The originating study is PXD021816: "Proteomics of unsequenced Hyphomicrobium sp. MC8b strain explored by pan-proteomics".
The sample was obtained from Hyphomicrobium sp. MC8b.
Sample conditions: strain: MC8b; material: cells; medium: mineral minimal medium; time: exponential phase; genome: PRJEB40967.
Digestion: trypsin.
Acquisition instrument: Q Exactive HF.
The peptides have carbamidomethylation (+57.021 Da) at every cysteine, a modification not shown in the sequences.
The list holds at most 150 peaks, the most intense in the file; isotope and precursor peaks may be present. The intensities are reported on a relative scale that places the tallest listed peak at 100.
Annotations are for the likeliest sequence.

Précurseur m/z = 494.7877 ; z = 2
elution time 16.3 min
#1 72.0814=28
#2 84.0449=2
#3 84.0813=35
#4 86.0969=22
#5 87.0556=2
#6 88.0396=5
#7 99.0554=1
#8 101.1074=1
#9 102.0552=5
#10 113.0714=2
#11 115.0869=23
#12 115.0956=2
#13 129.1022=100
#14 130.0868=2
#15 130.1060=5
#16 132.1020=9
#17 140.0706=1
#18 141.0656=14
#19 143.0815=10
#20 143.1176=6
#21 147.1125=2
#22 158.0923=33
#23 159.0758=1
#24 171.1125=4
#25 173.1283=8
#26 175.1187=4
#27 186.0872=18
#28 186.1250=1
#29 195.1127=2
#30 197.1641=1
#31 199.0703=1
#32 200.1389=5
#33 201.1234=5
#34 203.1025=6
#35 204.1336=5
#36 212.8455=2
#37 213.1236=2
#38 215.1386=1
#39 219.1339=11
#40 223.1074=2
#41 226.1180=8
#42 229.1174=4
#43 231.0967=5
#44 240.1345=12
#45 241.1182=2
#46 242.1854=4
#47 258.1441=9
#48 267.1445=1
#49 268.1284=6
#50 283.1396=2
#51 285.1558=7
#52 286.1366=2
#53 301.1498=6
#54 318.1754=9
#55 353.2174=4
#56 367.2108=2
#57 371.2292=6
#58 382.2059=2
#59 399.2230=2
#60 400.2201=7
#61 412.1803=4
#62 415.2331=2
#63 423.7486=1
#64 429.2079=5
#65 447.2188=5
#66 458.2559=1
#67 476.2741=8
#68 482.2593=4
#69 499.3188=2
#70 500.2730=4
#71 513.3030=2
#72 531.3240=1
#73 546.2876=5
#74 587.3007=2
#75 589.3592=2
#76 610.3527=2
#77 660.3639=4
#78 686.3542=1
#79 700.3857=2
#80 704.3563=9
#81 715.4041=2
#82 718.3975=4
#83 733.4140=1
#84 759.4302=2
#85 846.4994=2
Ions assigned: 132.10 [y1 +I] | 219.13 [y2 +S] | 476.27 [y4 +KE] | 589.36 [y5 +L] | 718.40 [y6 +E] | 846.50 [y7 +K] | 423.75 [y7^2+] | 143.08 [b2 +AA] | 400.22 [b4 +KE] | 513.30 [b5 +L] | 201.12 [y2-18] | 458.26 [y4-18] | 700.39 [y6-18] | 415.23 [y7-17^2+] | 382.21 [b4-18] | 115.09 [a2] | 353.22 [int(KEL-18)] | 371.23 [int(KEL)] | 500.27 [int(ELKE)] | 84.04 [imm(E-18)] | 84.08 [imm(K-17)] | 86.10 [imm(L/I)] | 101.11 [imm(K)] | 102.06 [imm(E)]
Likeliest peptide: AAKELKESI (prob. 99%)
Modifications: none
Formula: C43H77N11O15
Precursor mass error: +0.8 ppm
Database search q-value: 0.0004
Protein: Histone-like DNA-binding protein (HYPDE_22678, N0B1Z0)
Observed mass: 987.561 Da
Residues the ladder does not order: K6-E7